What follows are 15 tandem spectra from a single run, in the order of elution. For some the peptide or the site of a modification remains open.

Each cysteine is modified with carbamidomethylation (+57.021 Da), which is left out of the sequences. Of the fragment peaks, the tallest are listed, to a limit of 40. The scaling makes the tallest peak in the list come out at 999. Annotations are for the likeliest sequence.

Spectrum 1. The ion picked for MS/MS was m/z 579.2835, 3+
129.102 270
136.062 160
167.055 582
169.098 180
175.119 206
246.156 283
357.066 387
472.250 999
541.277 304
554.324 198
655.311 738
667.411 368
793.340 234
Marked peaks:
b2++	129.102
int(PA)	169.098
y1	175.119
y2	246.156
y4	472.250
y5-H3PO4	541.277
b5	554.324
y6-H3PO4	655.311
b6	667.411
Hits:
1. KKEPAITSQNS[Phospho]PEAR - 99%
Formula: C69H119N22O28P
Monoisotopic mass: 1734.8302 Da
Matched intensity: 72%
Protein: Transcription elongation factor A protein 1 (TCEA1, P23193)
Location: 90-104

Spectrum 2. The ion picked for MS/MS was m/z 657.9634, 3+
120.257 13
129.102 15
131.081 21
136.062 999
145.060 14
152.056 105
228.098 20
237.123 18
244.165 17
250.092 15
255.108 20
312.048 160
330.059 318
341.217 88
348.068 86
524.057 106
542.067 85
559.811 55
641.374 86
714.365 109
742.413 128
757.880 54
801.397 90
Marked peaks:
y1-H2O	129.102
y2	244.165
b4-H2O	255.108
y3	341.217
y6	641.374
y15-H3PO4++	714.365
y7	742.413
y16-H3PO4++	757.880
y17-H3PO4++	801.397
Hits:
1. GGGTSSGGSS[Phospho]TNSLTGSRPPK - 25%
2. GGGTSSGGS[Phospho]STNSLTGSRPPK - 25%
3. GGGTSSGGSSTNS[Phospho]LTGSRPPK - 20%
4. GGGTSSGGSST[Phospho]NSLTGSRPPK - 15%
Protein: Early estrogen-induced gene 1 protein (EEIG1, Q5T9C2)
Location: 177-197

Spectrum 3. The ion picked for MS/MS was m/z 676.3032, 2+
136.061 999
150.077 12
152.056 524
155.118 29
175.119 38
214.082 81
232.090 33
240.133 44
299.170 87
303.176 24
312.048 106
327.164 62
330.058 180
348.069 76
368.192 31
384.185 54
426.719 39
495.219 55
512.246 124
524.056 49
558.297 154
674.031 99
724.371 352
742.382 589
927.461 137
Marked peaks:
y1	175.119
b3-H3PO4	214.082
int(LGQ)	299.170
y2	303.176
b4-H3PO4	327.164
b5-H3PO4	384.185
y8-H2O++	426.719
b6-H3PO4	512.246
y5	558.297
y7-H2O	724.371
y7	742.382
y9	927.461
Hits:
1. SGS[Phospho]LGQPSPSAQR - 75%
2. S[Phospho]GSLGQPSPSAQR - 20%
Protein: Tensin-1 (TNS1, Q9HBL0)
Location: 1221-1233

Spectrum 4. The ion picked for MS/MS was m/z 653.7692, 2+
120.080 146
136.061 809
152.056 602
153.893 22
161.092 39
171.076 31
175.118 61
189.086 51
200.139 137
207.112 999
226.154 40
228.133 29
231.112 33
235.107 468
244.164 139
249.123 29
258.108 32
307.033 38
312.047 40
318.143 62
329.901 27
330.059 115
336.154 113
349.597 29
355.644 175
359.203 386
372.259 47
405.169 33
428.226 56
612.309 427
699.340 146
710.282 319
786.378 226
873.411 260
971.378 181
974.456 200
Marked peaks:
immonium F	120.080
int(TS-CO)	161.092
int(TS-H2O)	171.076
y1	175.118
int(TS)	189.086
a2	207.112
int(FT-H2O)	231.112
b2	235.107
int(FT)	249.123
b3-H2O	318.143
b3	336.154
y6++	355.644
y3	359.203
y4-H3PO4	428.226
y6-H3PO4	612.309
y7-H3PO4	699.340
y6	710.282
y8-H3PO4	786.378
y9	971.378
y10-H3PO4	974.456
Hits:
1. SFTSSSPSS[Phospho]PSR - 95%
Formula: C50H80N15O24P
Monoisotopic mass: 1305.5238 Da
Matched intensity: 63%
Protein: Sorbin and SH3 domain-containing protein 2 (SORBS2, O94875)
Location: 294-305

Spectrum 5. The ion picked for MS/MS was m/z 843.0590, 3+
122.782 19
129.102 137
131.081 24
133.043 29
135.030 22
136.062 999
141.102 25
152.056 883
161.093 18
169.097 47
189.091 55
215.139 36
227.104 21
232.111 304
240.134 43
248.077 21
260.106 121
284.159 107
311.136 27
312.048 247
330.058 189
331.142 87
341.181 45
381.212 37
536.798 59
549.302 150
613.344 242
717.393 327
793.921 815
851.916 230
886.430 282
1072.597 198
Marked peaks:
immonium C(cam)	133.043
a2	161.093
b2	189.091
b3-H2O	284.159
y9++	536.798
y5	613.344
y15++	851.916
y16-H3PO4++	886.430
y9	1072.597
Hits:
1. STLSAPTS[Phospho]PCSQSAPSFKPNQVR - 55%

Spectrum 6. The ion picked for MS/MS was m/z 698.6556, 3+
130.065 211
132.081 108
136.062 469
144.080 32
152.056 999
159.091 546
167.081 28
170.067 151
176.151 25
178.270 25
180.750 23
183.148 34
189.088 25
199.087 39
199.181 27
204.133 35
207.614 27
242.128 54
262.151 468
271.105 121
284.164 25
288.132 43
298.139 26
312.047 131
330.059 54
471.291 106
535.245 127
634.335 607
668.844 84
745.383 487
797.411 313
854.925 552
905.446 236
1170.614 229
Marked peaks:
immonium W	159.091
y2	262.151
b2	288.132
y5	535.245
y12++	634.335
y13-H3PO4++	668.844
y7	745.383
y16-H3PO4++	797.411
y17-H3PO4++	854.925
y18-H3PO4++	905.446
y11	1170.614
Hits:
1. WTDGSLS[Phospho]PPAKEPLASDSR - 98%
Formula: C87H137N24O34P
Monoisotopic mass: 2092.9467 Da
Matched intensity: 57%
Protein: Rho guanine nucleotide exchange factor 11 (ARHGEF11, O15085)
Location: 1474-1492

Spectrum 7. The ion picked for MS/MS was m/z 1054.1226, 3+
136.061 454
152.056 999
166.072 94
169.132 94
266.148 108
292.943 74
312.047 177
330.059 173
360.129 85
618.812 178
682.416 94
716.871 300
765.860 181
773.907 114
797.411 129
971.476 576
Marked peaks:
y12-H3PO4++	618.812
y14-H3PO4++	716.871
y14++	765.860
y7	797.411
y9	971.476
Hits:
1. SLGYHGSSYS[Phospho]PEGVEPVS[Phospho]PVSSPSLTHDK - 20%
2. S[Phospho]LGYHGSSYSPEGVEPVS[Phospho]PVSSPSLTHDK - 5%
3. SLGYHGS[Phospho]SYSPEGVEPVS[Phospho]PVSSPSLTHDK - 5%
4. SLGYHGSS[Phospho]YSPEGVEPVS[Phospho]PVSSPSLTHDK - 5%

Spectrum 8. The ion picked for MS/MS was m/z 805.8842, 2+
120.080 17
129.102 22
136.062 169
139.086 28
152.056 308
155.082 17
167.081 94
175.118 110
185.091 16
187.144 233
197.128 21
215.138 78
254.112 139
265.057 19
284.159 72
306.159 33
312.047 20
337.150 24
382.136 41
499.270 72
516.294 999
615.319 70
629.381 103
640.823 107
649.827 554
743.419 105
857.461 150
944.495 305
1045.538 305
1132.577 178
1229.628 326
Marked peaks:
int(PS-H2O)	167.081
y1	175.118
int(PS)	185.091
a2	187.144
b2-H2O	197.128
b2	215.138
int(S[Phospho]P)	265.057
b3-H3PO4	284.159
y2	306.159
b3	382.136
y4-NH3	499.270
y4	516.294
y11++	615.319
y5	629.381
y12-H3PO4++	649.827
y6	743.419
y7	857.461
y8	944.495
y9	1045.538
y10	1132.577
y11	1229.628
Hits:
1. TIS[Phospho]PSTSNNIPLMR - 99%
Formula: C64H112N19O25PS
Monoisotopic mass: 1609.7535 Da
Matched intensity: 82%

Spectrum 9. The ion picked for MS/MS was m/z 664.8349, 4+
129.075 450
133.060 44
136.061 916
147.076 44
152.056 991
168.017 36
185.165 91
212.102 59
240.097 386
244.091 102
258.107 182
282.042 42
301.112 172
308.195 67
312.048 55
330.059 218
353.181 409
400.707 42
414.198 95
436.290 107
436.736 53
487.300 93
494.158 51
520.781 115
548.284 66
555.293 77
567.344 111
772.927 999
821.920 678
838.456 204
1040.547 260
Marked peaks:
b2-H2O	240.097
int(DQ)	244.091
b2	258.107
int(DQG)	301.112
int(PPL)	308.195
b3-H2O	353.181
int(DQGI)	414.198
int(PPLK)	436.290
y7++	436.736
y9++	520.781
y14+++	548.284
y10-H3PO4++	555.293
y14-H3PO4++	772.927
y14++	821.920
y15-H3PO4++	838.456
y9	1040.547
Hits:
1. EQLVDQGIMPPLKS[Phospho]PAAFHEQIK - 90%
Formula: C116H187N30O37PS
Monoisotopic mass: 2655.3132 Da
Matched intensity: 55%
Protein: Myocardin-related transcription factor B (MRTFB, Q9ULH7)
Location: 53-75

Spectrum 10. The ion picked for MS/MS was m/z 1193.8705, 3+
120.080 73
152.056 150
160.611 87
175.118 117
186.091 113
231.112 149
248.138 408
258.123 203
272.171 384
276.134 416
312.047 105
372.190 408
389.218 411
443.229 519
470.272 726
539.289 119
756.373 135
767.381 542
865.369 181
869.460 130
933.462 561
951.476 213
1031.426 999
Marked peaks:
immonium F	120.080
y1	175.118
a2	248.138
b2-H2O	258.123
y2	272.171
b2	276.134
b3-NH3	372.190
b3	389.218
b4-NH3	443.229
y4	470.272
y5-H3PO4	539.289
b7-NH3	756.373
y7-H3PO4	767.381
y7	865.369
Hits:
1. QFIAAQNLGPASGHGTPASSPSSSSLPS[Phospho]PMS[Phospho]PTPR - 25%
2. QFIAAQNLGPASGHGTPASS[Phospho]PSSSSLPSPMS[Phospho]PTPR - 10%
3. QFIAAQNLGPASGHGTPASSPSSSS[Phospho]LPSPMS[Phospho]PTPR - 10%
4. QFIAAQNLGPASGHGT[Phospho]PASSPSSSSLPSPMS[Phospho]PTPR - 5%

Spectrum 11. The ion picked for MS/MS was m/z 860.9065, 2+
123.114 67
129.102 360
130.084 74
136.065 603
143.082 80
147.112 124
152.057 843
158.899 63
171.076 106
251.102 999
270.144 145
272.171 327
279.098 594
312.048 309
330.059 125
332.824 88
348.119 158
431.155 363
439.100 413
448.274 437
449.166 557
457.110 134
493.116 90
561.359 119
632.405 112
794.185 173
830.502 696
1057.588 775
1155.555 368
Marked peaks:
y1-H2O	129.102
y1	147.112
a2	251.102
int(PTA)	270.144
b2	279.098
b3-H2O	348.119
y4	448.274
b4-H2O	449.166
y5	561.359
y6	632.405
y8	830.502
y11-H3PO4	1057.588
y11	1155.555
Hits:
1. DYSTVSAS[Phospho]PTALSTLK - 70%
2. DYSTVS[Phospho]ASPTALSTLK - 20%
Protein: Rho guanine nucleotide exchange factor 5 (ARHGEF5, Q12774)
Location: 655-670

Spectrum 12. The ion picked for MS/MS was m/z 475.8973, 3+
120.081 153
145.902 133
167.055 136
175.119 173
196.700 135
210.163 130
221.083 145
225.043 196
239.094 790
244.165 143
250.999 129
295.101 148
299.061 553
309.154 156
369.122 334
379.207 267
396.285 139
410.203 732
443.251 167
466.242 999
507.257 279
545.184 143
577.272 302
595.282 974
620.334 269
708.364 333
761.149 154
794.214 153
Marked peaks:
immonium F	120.081
y1	175.119
y3	379.207
b4-H3PO4	410.203
int(LLES)	443.251
y4	466.242
b5-H3PO4	507.257
y5-H2O	577.272
y5	595.282
b6-H3PO4	620.334
y6	708.364
Hits:
1. T[Phospho]PTQPLLESGFR - 80%
2. TPT[Phospho]QPLLESGFR - 15%
Protein: Tensin-1 (TNS1, Q9HBL0)
Location: 1209-1220

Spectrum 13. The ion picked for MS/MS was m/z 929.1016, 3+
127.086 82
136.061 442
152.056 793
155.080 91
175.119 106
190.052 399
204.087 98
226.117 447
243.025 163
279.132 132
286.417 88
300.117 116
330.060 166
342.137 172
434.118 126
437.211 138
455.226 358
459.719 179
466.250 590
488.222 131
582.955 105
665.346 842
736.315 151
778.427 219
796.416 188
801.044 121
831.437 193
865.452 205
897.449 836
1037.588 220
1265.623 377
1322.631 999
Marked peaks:
int(GP-CO)	127.086
int(GP)	155.080
y1	175.119
int(PQ)	226.117
int(PSD)	300.117
b5-H3PO4	342.137
b6-H3PO4	455.226
y4	466.250
y7	665.346
y8	778.427
y9	865.452
y18++	897.449
y13	1265.623
y14	1322.631
Hits:
1. GSGS[Phospho]ALGGPLDPQFVGPSDTSLGAAPGHR - 65%
2. GS[Phospho]GSALGGPLDPQFVGPSDTSLGAAPGHR - 25%
Protein: FYVE, RhoGEF and PH domain-containing protein 1 (FGD1, P98174)
Location: 47-75

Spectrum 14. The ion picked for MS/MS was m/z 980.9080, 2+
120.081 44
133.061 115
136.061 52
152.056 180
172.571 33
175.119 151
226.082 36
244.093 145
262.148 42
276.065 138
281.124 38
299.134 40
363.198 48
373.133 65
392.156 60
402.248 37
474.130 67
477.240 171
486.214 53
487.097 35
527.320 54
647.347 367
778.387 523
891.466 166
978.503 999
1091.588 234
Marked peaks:
y1	175.119
y2	262.148
b2	276.065
int(PNS-H2O)	281.124
int(PNS)	299.134
y3	363.198
b4-H3PO4	474.130
y4	477.240
y6	647.347
y7	778.387
y8	891.466
y9	978.503
y10	1091.588
Hits:
1. DCES[Phospho]PNSISIMGLNTSR - 95%
Formula: C74H126N23O33PS2
Monoisotopic mass: 1959.8067 Da
Matched intensity: 77%
Protein: Melanoma-associated antigen E1 (MAGEE1, Q9HCI5)
Location: 464-480

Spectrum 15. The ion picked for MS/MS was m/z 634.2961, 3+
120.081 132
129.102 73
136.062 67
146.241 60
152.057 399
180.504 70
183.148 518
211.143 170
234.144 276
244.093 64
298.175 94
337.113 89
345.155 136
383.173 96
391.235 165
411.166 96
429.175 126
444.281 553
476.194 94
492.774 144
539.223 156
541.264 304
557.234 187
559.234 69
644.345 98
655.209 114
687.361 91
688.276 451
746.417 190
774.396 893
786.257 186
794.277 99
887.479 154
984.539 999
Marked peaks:
immonium F	120.081
y1-H2O	129.102
int(LP-CO)	183.148
int(LP)	211.143
y2	234.144
int(NE)	244.093
int(PIS)	298.175
y4	444.281
y9++	492.774
b5-H2O	655.209
y6	687.361
y7	774.396
b6-H2O	786.257
y8	887.479
y9	984.539
Hits:
1. ETS[Phospho]FQMLPISNEPISK - 55%
2. ET[Phospho]SFQMLPISNEPISK - 35%
Protein: Leucine-rich repeat transmembrane protein FLRT3 (FLRT3, Q9NZU0)
Location: 591-606

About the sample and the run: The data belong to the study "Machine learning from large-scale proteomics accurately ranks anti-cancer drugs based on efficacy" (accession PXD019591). In terms of species, the sample is from Homo sapiens. Enzymatic digestion was performed using trypsin. Acquisition instrument: Q Exactive Plus.